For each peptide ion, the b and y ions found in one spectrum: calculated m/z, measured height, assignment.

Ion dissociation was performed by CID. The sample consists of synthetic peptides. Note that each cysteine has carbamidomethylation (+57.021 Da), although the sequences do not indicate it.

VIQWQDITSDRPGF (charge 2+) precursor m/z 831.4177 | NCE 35
320.160[28] [y3], 341.218[13] [b3], 390.188[1] [y7(2+)], 446.730[1] [y8(2+)], 476.262[31] [y4], 504.243[1] [y9(2+)], 527.298[15] [b4], 568.273[1] [y10(2+)], 591.289[21] [y5], 655.356[17] [b5],
661.312[5] [y11(2+)], 671.841[5] [b11(2+)], 678.321[56] [y6], 720.367[5] [b12(2+)], 725.341[67] [y12(2+)], 748.878[10] [b13(2+)], 770.383[9] [b6], 779.368[100] [y7], 781.884[11] [y13(2+)], 883.467[34] [b7],
892.452[13] [y8], 984.515[18] [b8], 1007.479[45] [y9], 1071.547[6] [b9], 1135.538[30] [y10], 1186.574[19] [b10], 1321.617[34] [y11], 1342.675[67] [b11], 1439.728[1] [b12], 1449.676[4] [y12]

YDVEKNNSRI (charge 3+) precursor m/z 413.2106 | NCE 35
132.102[1] [y1], 188.121[1] [y3(2+)], 245.143[1] [y4(2+)], 279.098[17] [b2], 288.203[1] [y2], 302.164[1] [y5(2+)], 318.155[1] [b5(2+)], 366.212[6] [y6(2+)], 375.177[5] [b6(2+)], 375.235[5] [y3],
378.166[2] [b3], 430.733[9] [y7(2+)], 475.714[1] [b8(2+)], 480.267[100] [y8(2+)], 489.278[2] [y4], 507.209[1] [b4], 537.781[47] [y9(2+)], 553.765[1] [b9(2+)], 603.321[2] [y5], 635.304[1] [b5],
731.416[1] [y6], 749.346[1] [b6], 860.458[1] [y7]

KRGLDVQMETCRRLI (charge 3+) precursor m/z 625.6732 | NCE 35
201.147[1] [y3(2+)], 228.158[1] [b4(2+)], 245.186[2] [y2], 279.198[2] [y4(2+)], 285.203[5] [b2], 285.672[5] [b5(2+)], 335.206[2] [b6(2+)], 342.225[2] [b3], 359.213[1] [y5(2+)], 399.235[3] [b7(2+)],
401.287[6] [y3], 409.737[17] [y6(2+)], 455.309[3] [b4], 464.755[5] [b8(2+)], 474.258[2] [y7(2+)], 529.277[5] [b9(2+)], 539.778[3] [y8(2+)], 557.388[5] [y4], 570.336[47] [b5], 579.800[7] [b10(2+)],
603.808[19] [y9(2+)], 653.342[100] [y10(2+)], 669.404[5] [b6], 710.855[5] [y11(2+)], 717.419[3] [y5], 737.866[2] [b12(2+)], 767.397[3] [y12(2+)], 795.908[54] [y13(2+)], 797.463[14] [b7], 815.917[3] [b13(2+)],
818.466[3] [y6], 872.459[8] [b14(2+)], 928.503[2] [b8], 947.509[1] [y7], 1057.546[7] [b9], 1078.550[1] [y8], 1158.594[1] [b10], 1305.677[1] [y10], 1318.624[1] [b11]

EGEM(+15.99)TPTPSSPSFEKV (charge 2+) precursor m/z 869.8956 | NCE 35
246.181[1] [y2], 316.114[1] [b3], 375.224[6] [y3], 440.724[1] [y8(2+)], 463.149[3] [b4], 489.251[16] [y9(2+)], 522.292[5] [y4], 564.197[8] [b5], 588.301[5] [y11(2+)], 609.324[9] [y5],
638.825[3] [y12(2+)], 661.250[1] [b6], 706.377[62] [y6], 712.342[7] [y13(2+)], 762.297[10] [b7], 776.864[4] [y14(2+)], 793.409[25] [y7], 805.374[5] [y15(2+)], 811.356[3] [b15(2+)], 859.350[1] [b8],
880.441[3] [y8], 946.382[5] [b9], 977.494[92] [y9], 1033.414[12] [b10], 1078.542[7] [y10], 1130.467[29] [b11], 1175.594[100] [y11], 1217.499[2] [b12], 1276.642[20] [y12], 1364.568[3] [b13],
1423.677[2] [y13], 1493.610[9] [b14], 1621.705[1] [b15]

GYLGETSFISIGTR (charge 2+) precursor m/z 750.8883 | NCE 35
221.092[2] [b2], 276.167[5] [y2], 333.188[38] [y3], 334.176[10] [b3], 391.198[3] [b4], 397.232[2] [y7(2+)], 446.272[29] [y4], 491.272[26] [y9(2+)], 520.240[13] [b5], 533.304[100] [y5],
584.304[2] [y11(2+)], 621.288[18] [b6], 640.846[55] [y12(2+)], 646.388[49] [y6], 708.320[17] [b7], 722.378[10] [y13(2+)], 793.457[43] [y7], 855.388[18] [b8], 880.489[49] [y8], 968.472[48] [b9],
981.536[63] [y9], 1055.504[17] [b10], 1110.579[15] [y10], 1167.600[55] [y11], 1168.589[34] [b11], 1225.610[4] [b12], 1280.684[5] [y12], 1326.658[4] [b13]

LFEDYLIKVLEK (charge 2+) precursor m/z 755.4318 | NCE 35
261.160[15] [b2], 276.155[9] [y2], 365.247[1] [y6(2+)], 389.239[19] [y3], 390.202[14] [b3], 421.789[1] [y7(2+)], 488.308[39] [y4], 503.321[21] [y8(2+)], 505.229[25] [b4], 560.834[18] [y9(2+)],
561.316[18] [b9(2+)], 616.403[100] [y5], 625.356[72] [y10(2+)], 668.293[17] [b5], 682.379[2] [b11(2+)], 698.890[79] [y11(2+)], 729.487[72] [y6], 781.377[32] [b6], 842.571[60] [y7], 894.461[28] [b7],
1005.634[62] [y8], 1022.556[5] [b8], 1120.661[52] [y9], 1121.624[57] [b9], 1234.708[19] [b10], 1249.704[62] [y10], 1363.751[22] [b11], 1396.772[3] [y11]

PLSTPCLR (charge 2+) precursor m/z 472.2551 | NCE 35
175.119[6] [y1], 211.144[26] [b2], 273.147[2] [y4(2+)], 288.203[2] [y2], 298.176[10] [b3], 323.671[1] [y5(2+)], 367.187[1] [y6(2+)], 399.224[28] [b4], 423.729[5] [y7(2+)], 448.234[12] [y3],
496.277[1] [b5], 545.286[100] [y4], 646.334[18] [y5], 656.307[1] [b6], 733.366[94] [y6], 769.391[2] [b7], 846.450[9] [y7]

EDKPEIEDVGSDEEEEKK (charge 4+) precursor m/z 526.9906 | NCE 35
178.436[1] [y4(3+)], 187.090[3] [b3(2+)], 202.629[1] [y3(2+)], 221.450[1] [y5(3+)], 245.077[5] [b2], 267.150[1] [y4(2+)], 275.208[4] [y2], 300.137[2] [b5(2+)], 373.172[2] [b3], 383.847[9] [y10(3+)],
396.193[6] [y6(2+)], 404.250[3] [y3], 421.201[3] [b7(2+)], 422.189[10] [y11(3+)], 453.706[18] [y7(2+)], 470.225[11] [b4], 497.222[15] [y8(2+)], 502.898[29] [y13(3+)], 533.293[4] [y4], 575.267[26] [y10(2+)],
578.263[4] [y15(3+)], 599.267[5] [b5], 600.275[5] [b11(2+)], 620.962[11] [y16(3+)], 632.781[100] [y11(2+)], 653.617[13] [b17(3+)], 657.788[6] [b12(2+)], 659.304[12] [y17(3+)], 662.336[5] [y5], 697.302[29] [y12(2+)],
712.351[5] [b6], 722.310[2] [b13(2+)], 753.844[6] [y13(2+)], 791.378[4] [y6], 818.365[1] [y14(2+)], 841.394[2] [b7], 851.352[1] [b15(2+)], 906.405[4] [y7], 956.421[1] [b8], 988.453[1] [y17(2+)],
993.437[1] [y8], 1050.459[1] [y9], 1055.489[1] [b9], 1149.527[1] [y10], 1264.554[1] [y11]

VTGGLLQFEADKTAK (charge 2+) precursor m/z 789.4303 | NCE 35
258.145[1] [b3], 315.166[2] [b4], 319.198[11] [y3], 428.250[8] [b5], 447.293[28] [y4], 455.237[1] [y8(2+)], 519.267[2] [y9(2+)], 541.334[11] [b6], 562.320[9] [y5], 575.809[13] [y10(2+)],
630.335[1] [b12(2+)], 632.351[9] [y11(2+)], 633.357[28] [y6], 660.862[18] [y12(2+)], 669.393[12] [b7], 680.859[8] [b13(2+)], 689.372[100] [y13(2+)], 716.378[4] [b14(2+)], 739.896[50] [y14(2+)], 762.399[38] [y7],
816.461[8] [b8], 909.468[82] [y8], 945.504[9] [b9], 1016.541[6] [b10], 1037.526[60] [y9], 1131.568[24] [b11], 1150.610[60] [y10], 1259.663[8] [b12], 1263.694[4] [y11], 1320.716[2] [y12],
1360.711[11] [b13], 1377.737[11] [y13], 1431.748[17] [b14], 1478.785[1] [y14]

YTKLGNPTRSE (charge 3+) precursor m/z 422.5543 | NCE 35
148.060[1] [y1], 196.100[1] [y3(2+)], 197.110[1] [b3(2+)], 235.092[1] [y2], 265.118[14] [b2], 282.163[1] [b5(2+)], 295.151[100] [y5(2+)], 339.184[12] [b6(2+)], 352.172[2] [y6(2+)], 380.683[1] [y7(2+)],
387.711[2] [b7(2+)], 391.194[5] [y3], 393.213[2] [b3], 437.225[1] [y8(2+)], 438.235[1] [b8(2+)], 506.297[1] [b4], 516.285[1] [b9(2+)], 551.796[37] [y10(2+)], 559.801[4] [b10(2+)], 563.319[10] [b5],
589.294[42] [y5], 677.362[20] [b6], 703.337[1] [y6], 760.358[1] [y7], 774.414[1] [b7], 873.442[1] [y8], 875.462[1] [b8]